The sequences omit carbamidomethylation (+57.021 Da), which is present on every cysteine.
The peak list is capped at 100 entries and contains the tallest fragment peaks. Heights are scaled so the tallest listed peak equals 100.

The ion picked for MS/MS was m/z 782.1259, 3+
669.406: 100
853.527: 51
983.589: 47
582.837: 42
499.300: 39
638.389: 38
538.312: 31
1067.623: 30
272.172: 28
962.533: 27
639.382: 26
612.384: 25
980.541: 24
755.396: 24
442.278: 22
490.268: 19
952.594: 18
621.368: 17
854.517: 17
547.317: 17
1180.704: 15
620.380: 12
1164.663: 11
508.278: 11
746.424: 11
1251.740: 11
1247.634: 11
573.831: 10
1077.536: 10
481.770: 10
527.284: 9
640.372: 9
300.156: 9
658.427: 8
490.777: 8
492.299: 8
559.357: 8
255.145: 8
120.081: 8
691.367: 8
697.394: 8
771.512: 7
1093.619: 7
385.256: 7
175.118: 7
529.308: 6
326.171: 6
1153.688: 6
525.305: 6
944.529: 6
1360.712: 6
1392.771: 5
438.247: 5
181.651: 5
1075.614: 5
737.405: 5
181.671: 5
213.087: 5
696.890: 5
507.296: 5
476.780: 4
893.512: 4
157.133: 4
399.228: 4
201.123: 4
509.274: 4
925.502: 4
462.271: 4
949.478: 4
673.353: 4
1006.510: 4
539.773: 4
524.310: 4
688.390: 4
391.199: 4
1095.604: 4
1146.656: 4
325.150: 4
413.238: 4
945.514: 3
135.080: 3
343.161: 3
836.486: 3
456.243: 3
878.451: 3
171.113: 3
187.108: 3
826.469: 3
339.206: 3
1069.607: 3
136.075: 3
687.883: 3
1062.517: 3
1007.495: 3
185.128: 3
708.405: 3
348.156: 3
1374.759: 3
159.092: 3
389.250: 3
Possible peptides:
- QPISVIPTGSIALDVALGIGGLPR 98%
Mass error: +1.4 ppm
Explained intensity: 55%
Backbone bonds with an ion: 18 of 23
Source protein: Protein RecA (recA, P9WHJ3)
Location: 36-59
Precursor neutral mass: 2343.356 Da
Labelled peaks: 157.133 [internal-IA-CO] | 171.113 [internal-VA] | 175.118 [y1] | 185.128 [internal-IA] | 187.108 [internal-SV] | 201.123 [internal-IS] | 255.145 [y2-NH3] | 272.172 [y2] | 300.156 [internal-ALD] | 339.206 [b3] | 343.161 [internal-PTGS] | 385.256 [y3] | 413.238 [internal-IALD] | 442.278 [y4] | 456.243 [internal-PTGSI] | 499.300 [y5] | 507.296 [b5-H2O] | 508.278 [b5-NH3] | 525.305 [b5] | 527.284 [internal-PTGSIA] | 612.384 [y6] | 620.380 [b6-H2O] | 621.368 [b6-NH3] | 638.389 [b6] | 669.406 [y7] | 746.424 [y16-NH3²⁺] | 836.486 [b8] | 853.527 [y9] | 893.512 [b9] | 952.594 [y10] | 962.533 [b10-H2O] | 980.541 [b10] | 1067.623 [y11] | 1075.614 [b11-H2O] | 1093.619 [b11] | 1146.656 [b12-H2O] | 1164.663 [b12] | 1180.704 [y12] | 1251.740 [y13] | 1374.759 [b14-H2O] | 1392.771 [b14]

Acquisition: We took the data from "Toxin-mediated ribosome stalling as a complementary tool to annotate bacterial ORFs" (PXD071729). Source species: Mycobacterium tuberculosis H37Rv. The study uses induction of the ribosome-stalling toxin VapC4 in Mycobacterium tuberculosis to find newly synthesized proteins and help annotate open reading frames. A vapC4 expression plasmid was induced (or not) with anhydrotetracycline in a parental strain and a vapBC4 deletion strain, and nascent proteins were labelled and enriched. Protease: trypsin. Mass spectrometer: Orbitrap Eclipse.